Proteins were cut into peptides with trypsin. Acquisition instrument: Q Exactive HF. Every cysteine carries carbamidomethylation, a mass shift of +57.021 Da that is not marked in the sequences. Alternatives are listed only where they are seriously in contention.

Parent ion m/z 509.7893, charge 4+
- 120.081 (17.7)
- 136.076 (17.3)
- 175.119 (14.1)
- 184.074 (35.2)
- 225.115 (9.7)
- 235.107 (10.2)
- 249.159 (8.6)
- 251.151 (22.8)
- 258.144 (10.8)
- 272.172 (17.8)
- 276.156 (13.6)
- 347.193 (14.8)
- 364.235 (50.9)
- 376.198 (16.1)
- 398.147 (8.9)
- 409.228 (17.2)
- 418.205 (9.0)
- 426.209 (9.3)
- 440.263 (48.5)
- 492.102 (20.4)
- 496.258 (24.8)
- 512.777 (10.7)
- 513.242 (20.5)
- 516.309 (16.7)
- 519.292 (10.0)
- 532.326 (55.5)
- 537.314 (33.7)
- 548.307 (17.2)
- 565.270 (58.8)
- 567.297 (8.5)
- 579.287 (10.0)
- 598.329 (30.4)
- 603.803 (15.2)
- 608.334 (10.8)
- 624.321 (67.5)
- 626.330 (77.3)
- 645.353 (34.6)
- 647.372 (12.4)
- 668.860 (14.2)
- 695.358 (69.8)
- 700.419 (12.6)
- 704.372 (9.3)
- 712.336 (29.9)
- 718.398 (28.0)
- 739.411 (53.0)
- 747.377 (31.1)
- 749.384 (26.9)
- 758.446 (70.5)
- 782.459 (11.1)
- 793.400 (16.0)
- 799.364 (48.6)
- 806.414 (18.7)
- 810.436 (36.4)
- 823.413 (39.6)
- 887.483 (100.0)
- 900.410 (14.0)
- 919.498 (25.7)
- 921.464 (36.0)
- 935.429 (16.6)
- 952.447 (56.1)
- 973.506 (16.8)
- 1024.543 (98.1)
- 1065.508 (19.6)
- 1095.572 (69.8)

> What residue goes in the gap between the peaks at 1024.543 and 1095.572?
The spacing of 71.029 matches alanine (A), whose residue mass is 71.037.

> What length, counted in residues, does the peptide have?
Peptide length = 18 residues.

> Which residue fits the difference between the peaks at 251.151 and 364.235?
Gap: 113.084 | Match: leucine or isoleucine (L/I) | Residue mass: 113.084

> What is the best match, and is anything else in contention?
LHLPAPALQAHELEEIVR
ID confidence: 0.99

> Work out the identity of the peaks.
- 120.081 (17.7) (n/a)
- 136.076 (17.3) (n/a)
- 175.119 (14.1) (y1)
- 184.074 (35.2) (n/a)
- 225.115 (9.7) (n/a)
- 235.107 (10.2) (n/a)
- 249.159 (8.6) (n/a)
- 251.151 (22.8) (b2)
- 258.144 (10.8) (n/a)
- 272.172 (17.8) (n/a)
- 276.156 (13.6) (n/a)
- 347.193 (14.8) (n/a)
- 364.235 (50.9) (b3)
- 376.198 (16.1) (n/a)
- 398.147 (8.9) (n/a)
- 409.228 (17.2) (n/a)
- 418.205 (9.0) (n/a)
- 426.209 (9.3) (n/a)
- 440.263 (48.5) (n/a)
- 492.102 (20.4) (n/a)
- 496.258 (24.8) (n/a)
- 512.777 (10.7) (y8 2+)
- 513.242 (20.5) (n/a)
- 516.309 (16.7) (y4)
- 519.292 (10.0) (n/a)
- 532.326 (55.5) (b5)
- 537.314 (33.7) (n/a)
- 548.307 (17.2) (n/a)
- 565.270 (58.8) (n/a)
- 567.297 (8.5) (n/a)
- 579.287 (10.0) (n/a)
- 598.329 (30.4) (n/a)
- 603.803 (15.2) (y10-NH3 2+)
- 608.334 (10.8) (n/a)
- 624.321 (67.5) (n/a)
- 626.330 (77.3) (n/a)
- 645.353 (34.6) (y5)
- 647.372 (12.4) (n/a)
- 668.860 (14.2) (y11 2+)
- 695.358 (69.8) (n/a)
- 700.419 (12.6) (b7)
- 704.372 (9.3) (y12 2+)
- 712.336 (29.9) (n/a)
- 718.398 (28.0) (n/a)
- 739.411 (53.0) (n/a)
- 747.377 (31.1) (n/a)
- 749.384 (26.9) (n/a)
- 758.446 (70.5) (y6)
- 782.459 (11.1) (n/a)
- 793.400 (16.0) (n/a)
- 799.364 (48.6) (n/a)
- 806.414 (18.7) (n/a)
- 810.436 (36.4) (n/a)
- 823.413 (39.6) (n/a)
- 887.483 (100.0) (y7)
- 900.410 (14.0) (n/a)
- 919.498 (25.7) (n/a)
- 921.464 (36.0) (n/a)
- 935.429 (16.6) (n/a)
- 952.447 (56.1) (n/a)
- 973.506 (16.8) (n/a)
- 1024.543 (98.1) (y8)
- 1065.508 (19.6) (n/a)
- 1095.572 (69.8) (y9)
Likely co-fragmented peptide: GRPDSLLAYLEQAGASPHR, 4+, precursor 510.27. Ions: 409.228: y3 | 426.209: b4 | 513.242: b5 | 567.297: y5 | 624.321: y6 | 626.330: b6 | 695.358: y7 | 739.411: b7 | 823.413: y8 | 973.506: b9